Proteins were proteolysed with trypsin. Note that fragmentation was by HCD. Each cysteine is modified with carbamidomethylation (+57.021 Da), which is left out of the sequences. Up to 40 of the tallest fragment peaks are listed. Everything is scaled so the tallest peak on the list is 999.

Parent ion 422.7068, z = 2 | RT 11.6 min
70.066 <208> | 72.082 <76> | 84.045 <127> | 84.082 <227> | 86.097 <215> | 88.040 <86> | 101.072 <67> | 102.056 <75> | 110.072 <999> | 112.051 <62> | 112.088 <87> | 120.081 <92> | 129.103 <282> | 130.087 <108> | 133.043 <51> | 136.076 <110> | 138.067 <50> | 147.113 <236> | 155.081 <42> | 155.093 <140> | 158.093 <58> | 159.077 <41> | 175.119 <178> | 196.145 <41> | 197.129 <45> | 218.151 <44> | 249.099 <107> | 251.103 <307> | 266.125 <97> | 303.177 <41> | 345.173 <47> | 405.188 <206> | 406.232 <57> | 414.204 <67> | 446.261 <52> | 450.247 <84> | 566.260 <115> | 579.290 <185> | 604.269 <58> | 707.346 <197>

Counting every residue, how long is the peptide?
It contains 7 residues.

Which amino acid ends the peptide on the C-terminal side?
R, arginine.

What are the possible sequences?
HQEFAGR (confidence 0.99)

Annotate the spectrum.
immonium E-18 84.045, immonium Q 101.072, immonium E 102.056, immonium H 110.072, immonium R-17 112.088, immonium F 120.081, y1-17 158.093, y1 175.119, b2-17 249.099, b2 266.125, y3 303.177, y6-18^2 345.173, y4 450.247, y5 579.290, y6 707.346